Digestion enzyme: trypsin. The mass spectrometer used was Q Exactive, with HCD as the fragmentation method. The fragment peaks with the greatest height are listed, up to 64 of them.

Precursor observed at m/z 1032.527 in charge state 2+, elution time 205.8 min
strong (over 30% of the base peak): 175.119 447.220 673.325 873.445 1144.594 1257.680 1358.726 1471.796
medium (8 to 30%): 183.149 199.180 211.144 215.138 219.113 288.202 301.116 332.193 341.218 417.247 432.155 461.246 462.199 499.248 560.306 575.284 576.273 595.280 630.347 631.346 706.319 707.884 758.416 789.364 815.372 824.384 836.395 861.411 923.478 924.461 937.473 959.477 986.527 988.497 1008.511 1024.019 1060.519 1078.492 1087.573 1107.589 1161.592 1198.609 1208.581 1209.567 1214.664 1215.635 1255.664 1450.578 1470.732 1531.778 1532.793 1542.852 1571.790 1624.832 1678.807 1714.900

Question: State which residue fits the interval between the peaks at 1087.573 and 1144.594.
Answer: The spacing of 57.021 matches glycine (G), whose residue mass is 57.021.

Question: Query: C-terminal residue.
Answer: R (arginine).

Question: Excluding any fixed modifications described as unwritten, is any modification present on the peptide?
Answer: Yes, namely deamidation on N4.

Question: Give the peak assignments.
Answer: y1 at 175.119, y2 at 288.202, y3 at 417.247, y7 at 758.416, y8 at 873.445, y9 at 986.527, y10 at 1087.573, y11 at 1144.594, y12 at 1257.680, y13 at 1358.726, y14 at 1471.796, y15 at 1542.852, y17 at 1714.900, y18(2+) at 923.478, b2 at 219.113, b7 at 706.319, b8-H2O at 789.364, b11-H2O at 1060.519, prec-NH3(2+) at 1024.019, int LT at 215.138

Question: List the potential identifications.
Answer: FAMN(deam)GALTIGTLDGANVEIR (98%)

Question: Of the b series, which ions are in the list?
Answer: b2 and b7.

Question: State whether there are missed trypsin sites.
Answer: None were missed.